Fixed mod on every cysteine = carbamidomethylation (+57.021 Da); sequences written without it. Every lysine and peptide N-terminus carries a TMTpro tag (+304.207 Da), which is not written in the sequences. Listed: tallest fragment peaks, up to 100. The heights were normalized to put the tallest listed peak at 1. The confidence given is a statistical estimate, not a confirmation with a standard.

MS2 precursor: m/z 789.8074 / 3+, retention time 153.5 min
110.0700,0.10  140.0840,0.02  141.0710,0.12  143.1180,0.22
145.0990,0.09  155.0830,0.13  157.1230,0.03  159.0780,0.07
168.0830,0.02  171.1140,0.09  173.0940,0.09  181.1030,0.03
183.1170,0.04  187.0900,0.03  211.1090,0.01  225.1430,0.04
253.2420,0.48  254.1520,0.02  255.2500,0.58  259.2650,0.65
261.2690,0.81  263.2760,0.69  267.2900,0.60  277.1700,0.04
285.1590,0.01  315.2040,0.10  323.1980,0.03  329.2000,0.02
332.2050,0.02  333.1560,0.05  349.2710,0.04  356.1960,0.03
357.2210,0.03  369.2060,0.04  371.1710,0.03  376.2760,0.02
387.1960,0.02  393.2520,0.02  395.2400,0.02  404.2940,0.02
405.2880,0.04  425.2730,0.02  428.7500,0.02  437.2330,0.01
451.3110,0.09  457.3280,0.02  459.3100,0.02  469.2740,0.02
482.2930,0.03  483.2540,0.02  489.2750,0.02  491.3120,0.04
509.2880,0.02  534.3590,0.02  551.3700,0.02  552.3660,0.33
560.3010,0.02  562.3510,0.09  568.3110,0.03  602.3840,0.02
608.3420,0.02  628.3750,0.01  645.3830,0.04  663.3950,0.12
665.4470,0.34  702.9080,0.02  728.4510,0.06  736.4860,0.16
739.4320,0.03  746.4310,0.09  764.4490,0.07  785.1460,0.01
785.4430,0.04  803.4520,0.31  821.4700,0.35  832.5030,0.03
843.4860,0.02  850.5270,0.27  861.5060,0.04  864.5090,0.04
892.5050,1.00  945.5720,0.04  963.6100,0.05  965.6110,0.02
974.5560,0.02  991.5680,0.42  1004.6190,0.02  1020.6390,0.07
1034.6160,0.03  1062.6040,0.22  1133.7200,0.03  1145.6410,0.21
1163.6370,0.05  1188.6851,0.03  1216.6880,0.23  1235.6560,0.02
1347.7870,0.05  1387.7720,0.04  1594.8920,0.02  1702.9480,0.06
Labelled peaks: 451.31 is y1 +K; 552.37 is y2 +T; 665.45 is y3 +L; 736.49 is y4 +A; 850.53 is y5 +N; 963.61 is y6 +L; 1020.64 is y7 +G; 1133.72 is y8 +L; 491.31 is b2 +VS; 562.35 is b3 +A; 663.40 is b4 +T; 764.45 is b5 +T; 821.47 is b6 +G; 892.51 is b7 +A; 991.57 is b8 +V; 1062.60 is b9 +A; 1163.64 is b10 +T; 1347.79 is b12 +AL; 1702.95 is b16; 832.50 is y5-18; 645.38 is b4-18; 746.43 is b5-18; 803.45 is b6-18; 1145.64 is b10-18; 1216.69 is b11-18; 534.36 is a3; 864.51 is a7; 1034.62 is a9
Candidates, best first:
  VSATTGAVATALGLNALTK (very high, 99%)
Molecular formula: C92[13C]14H185N23[15N]4O32
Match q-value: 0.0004
Order not fixed by the main ion series: V1-S2

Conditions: The sample was sourced from Cricetulus griseus. The sample: run type: fraction series; strain: CHO-K1 GS; material: cells; extract: tryptic peptides, high pH reversed-phase fraction; fraction: fraction 4. The enzyme used for digestion was trypsin. Spectra from timsTOF Pro.